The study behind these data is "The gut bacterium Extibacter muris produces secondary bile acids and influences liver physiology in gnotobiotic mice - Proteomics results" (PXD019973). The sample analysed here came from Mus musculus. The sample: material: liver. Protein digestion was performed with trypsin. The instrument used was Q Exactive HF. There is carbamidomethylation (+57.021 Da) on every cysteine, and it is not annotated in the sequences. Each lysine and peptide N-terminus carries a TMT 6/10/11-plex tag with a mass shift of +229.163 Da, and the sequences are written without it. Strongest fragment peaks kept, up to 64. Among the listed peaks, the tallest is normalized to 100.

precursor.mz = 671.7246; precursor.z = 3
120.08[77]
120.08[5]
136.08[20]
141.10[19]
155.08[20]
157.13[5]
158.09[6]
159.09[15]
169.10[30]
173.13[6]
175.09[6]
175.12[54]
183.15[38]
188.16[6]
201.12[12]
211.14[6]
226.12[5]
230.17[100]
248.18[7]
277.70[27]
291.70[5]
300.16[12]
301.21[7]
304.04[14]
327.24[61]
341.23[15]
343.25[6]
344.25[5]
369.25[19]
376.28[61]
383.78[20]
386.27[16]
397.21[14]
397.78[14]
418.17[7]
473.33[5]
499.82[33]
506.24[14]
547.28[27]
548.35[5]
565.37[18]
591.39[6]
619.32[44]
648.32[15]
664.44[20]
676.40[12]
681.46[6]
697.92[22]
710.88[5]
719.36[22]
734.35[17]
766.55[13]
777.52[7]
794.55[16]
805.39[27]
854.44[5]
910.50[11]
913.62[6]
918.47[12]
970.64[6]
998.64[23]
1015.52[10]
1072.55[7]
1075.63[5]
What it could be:
1) RPVVLFGPIADIAMER (confidence 99%)
Modified residues: only the fixed ones; Chemical formula: C89[13C]4H154N23[15N]O23S; Precursor error: +3.8 ppm; Observed mass: 2012.152 Da; Stretches of unproven order: P2-V3, A13-E15
Fragment annotation: 120.08: F immonium | 155.08: int. GP | 158.09: y(1)-NH3+ | 175.12: y(1)+ | 183.15: int. PI-CO | 211.14: int. PI | 230.17: cleaved tag | 291.70: b(3)++ | 300.16: int. IAD | 341.23: b(4)++ | 386.27: b(1)+ | 397.21: int. PIAD | 397.78: b(5)++ | 418.17: y(3)-NH3+ | 499.82: b(7)++ | 506.24: y(4)+ | 548.35: b(8)++ | 565.37: b(3)-NH3+ | 619.32: y(5)+ | 664.44: b(4)-NH3+ | 681.46: b(4)+ | 697.92: b(11)++ | 734.35: y(6)+ | 766.55: a(5)+ | 777.52: b(5)-NH3+ | 794.55: b(5)+ | 805.39: y(7)+ | 918.47: y(8)+ | 970.64: a(7)+ | 998.64: b(7)+ | 1015.52: y(9)+ | 1072.55: y(10)+